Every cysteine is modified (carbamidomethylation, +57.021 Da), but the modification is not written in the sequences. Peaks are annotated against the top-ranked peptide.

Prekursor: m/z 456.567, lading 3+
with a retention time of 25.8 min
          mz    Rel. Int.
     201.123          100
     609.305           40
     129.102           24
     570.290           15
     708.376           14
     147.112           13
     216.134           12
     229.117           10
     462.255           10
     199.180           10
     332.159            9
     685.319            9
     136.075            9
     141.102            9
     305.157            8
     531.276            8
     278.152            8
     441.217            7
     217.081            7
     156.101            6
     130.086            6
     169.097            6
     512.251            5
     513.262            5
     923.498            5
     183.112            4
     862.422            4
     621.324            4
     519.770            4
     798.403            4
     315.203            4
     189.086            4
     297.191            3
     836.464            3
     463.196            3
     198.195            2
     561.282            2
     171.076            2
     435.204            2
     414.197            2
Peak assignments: 147.112 y1 +K, 278.152 y2 +M, 441.217 y3 +Y, 512.251 y4 +A, 609.305 y5 +P, 305.157 y5++, 708.376 y6 +V, 836.464 y7 +K, 923.498 y8 +S, 462.255 y8++, 519.770 y9++ +D, 570.290 y10++ +T, 229.117 b2 +DI, 129.102 y1-H2O, 130.086 y1-NH3, 561.282 y10-H2O++, 201.123 a2, 141.102 internal PA-CO, 169.097 internal PA, 189.086 internal TD-CO, 216.134 internal SK, 217.081 internal TD, 297.191 internal SKV-H2O, 315.203 internal SKV, 332.159 internal PAY, 463.196 internal PAYM, 136.075 Y immonium
Rank 1: DITDSKVPAYMK, probability 99%

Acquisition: Digestion of the proteins employed trypsin. Ion dissociation was performed by HCD.